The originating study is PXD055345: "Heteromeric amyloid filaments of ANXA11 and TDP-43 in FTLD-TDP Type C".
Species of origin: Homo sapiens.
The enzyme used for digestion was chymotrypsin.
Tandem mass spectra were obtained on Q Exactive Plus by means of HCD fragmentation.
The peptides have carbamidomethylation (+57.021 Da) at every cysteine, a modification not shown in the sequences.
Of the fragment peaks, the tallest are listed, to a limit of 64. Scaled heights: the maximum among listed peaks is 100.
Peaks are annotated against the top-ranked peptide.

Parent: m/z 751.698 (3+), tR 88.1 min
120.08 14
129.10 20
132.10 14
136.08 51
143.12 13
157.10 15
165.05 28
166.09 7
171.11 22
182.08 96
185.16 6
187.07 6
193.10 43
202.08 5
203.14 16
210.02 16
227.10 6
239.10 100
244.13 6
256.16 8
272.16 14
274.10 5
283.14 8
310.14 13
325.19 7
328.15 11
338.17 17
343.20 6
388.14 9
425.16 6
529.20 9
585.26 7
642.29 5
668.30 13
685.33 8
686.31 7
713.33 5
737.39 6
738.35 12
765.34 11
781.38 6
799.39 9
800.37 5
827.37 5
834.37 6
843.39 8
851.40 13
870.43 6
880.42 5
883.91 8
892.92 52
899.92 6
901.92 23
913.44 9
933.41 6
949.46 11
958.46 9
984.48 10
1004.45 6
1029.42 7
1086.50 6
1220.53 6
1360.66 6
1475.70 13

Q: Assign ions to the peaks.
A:
182.08  y1
239.10  y2
338.17  y3
157.10  b2
256.16  b3
343.20  b4
933.41  b10
1004.45  b11
1360.66  b14
1475.70  b15
738.35  b15 2+
851.40  b17 2+
901.92  b18 2+
958.46  b19 2+
325.19  b4-H2O
892.92  b18-H2O 2+
949.46  b19-H2O 2+
129.10  a2
227.10  internal PE
244.13  internal GVS
272.16  internal ALS
274.10  internal GSE
310.14  internal PET-H2O
328.15  internal PET
136.08  imm(Y)

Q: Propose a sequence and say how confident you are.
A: VGVSGSETSEALSRDPETLVGY 99%

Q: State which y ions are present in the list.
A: y1, y2 and y3.

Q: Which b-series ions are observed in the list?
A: b2, b3, b4, b10, b11, b14, b15, b17, b18 and b19.